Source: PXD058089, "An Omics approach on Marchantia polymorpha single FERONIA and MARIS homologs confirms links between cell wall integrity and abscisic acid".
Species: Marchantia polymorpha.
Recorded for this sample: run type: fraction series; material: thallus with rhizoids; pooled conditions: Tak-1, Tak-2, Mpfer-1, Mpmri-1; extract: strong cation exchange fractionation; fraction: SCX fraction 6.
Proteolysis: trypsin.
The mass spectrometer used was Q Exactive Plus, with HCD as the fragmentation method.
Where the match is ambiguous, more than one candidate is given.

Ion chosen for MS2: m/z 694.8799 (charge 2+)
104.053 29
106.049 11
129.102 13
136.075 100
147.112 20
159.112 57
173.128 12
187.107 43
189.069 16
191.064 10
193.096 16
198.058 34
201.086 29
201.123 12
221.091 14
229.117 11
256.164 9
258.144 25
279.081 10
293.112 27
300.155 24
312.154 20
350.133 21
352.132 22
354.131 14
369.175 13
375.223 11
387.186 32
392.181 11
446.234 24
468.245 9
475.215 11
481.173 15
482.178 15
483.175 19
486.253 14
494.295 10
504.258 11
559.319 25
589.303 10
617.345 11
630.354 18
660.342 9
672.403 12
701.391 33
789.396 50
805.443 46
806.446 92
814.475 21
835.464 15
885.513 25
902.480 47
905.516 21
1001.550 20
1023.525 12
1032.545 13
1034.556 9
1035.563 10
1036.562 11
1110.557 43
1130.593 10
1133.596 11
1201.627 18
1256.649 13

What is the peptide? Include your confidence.
AALTM(ox)ALAAIGGGAGK (very strong)

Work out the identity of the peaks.
m/z 147.11: y1
m/z 446.23: y6
m/z 559.32: y7
m/z 630.35: y8
m/z 701.39: y9
m/z 814.48: y10
m/z 885.51: y11
m/z 1032.55: y12
m/z 1133.60: y13
m/z 256.16: b3
m/z 129.10: y1-H2O
m/z 187.11: y2-NH3
m/z 258.14: y3-NH3
m/z 104.05: immonium M

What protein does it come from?
Elongation factor Tu (AXG93_1052s1180, A0A176VVX8), residues 142 to 157 (other genes whose proteins hold it: 1).

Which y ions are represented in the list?
y1, y6, y7, y8, y9, y10, y11, y12 and y13.

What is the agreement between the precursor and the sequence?
The calculated m/z is 694.8819, so the error is -2.9 ppm.